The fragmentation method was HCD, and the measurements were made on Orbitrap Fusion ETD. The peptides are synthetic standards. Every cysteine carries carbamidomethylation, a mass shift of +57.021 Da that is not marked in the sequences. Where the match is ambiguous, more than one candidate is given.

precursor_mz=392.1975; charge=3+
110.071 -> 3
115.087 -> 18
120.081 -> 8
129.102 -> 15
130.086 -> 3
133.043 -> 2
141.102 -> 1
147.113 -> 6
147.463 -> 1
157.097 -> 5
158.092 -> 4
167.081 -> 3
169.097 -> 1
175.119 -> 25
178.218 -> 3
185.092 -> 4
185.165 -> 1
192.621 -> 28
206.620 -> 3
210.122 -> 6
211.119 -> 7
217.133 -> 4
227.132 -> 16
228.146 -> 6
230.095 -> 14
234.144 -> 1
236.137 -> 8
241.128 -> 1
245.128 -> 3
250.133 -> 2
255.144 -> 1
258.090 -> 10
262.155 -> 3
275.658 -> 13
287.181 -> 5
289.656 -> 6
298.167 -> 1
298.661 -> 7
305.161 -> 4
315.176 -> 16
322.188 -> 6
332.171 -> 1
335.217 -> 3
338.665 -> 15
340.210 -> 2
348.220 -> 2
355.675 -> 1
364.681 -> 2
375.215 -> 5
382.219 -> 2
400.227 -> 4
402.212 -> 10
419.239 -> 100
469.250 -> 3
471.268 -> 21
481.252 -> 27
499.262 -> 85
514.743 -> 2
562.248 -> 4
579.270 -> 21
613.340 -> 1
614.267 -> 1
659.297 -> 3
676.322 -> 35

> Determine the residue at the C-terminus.
That is arginine (R).

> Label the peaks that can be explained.
120.081 imm(F)
133.043 imm(C(cam))
157.097 int. SP-CO
158.092 b3++
167.081 int. SP-H2O
175.119 y1+
185.092 int. SP
206.620 b4++
210.122 y3++
211.119 b2-NH3+
217.133 int. PF-CO
228.146 b2+
230.095 int. PC-CO
241.128 b5-H2O++
245.128 int. PF
250.133 b5++
258.090 int. PC
287.181 a3+
289.656 b6-H2O++
298.661 b6++
305.161 y2-NH3+
315.176 b3+
322.188 y2+
338.665 y5++
402.212 y3-NH3+
419.239 y3+
471.268 a5+
481.252 b5-H2O+
499.262 b5+
562.248 y4-NH3+
579.270 y4+
659.297 y5-NH3+
676.322 y5+

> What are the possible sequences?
{"ARSPSPCPFR": "confident"}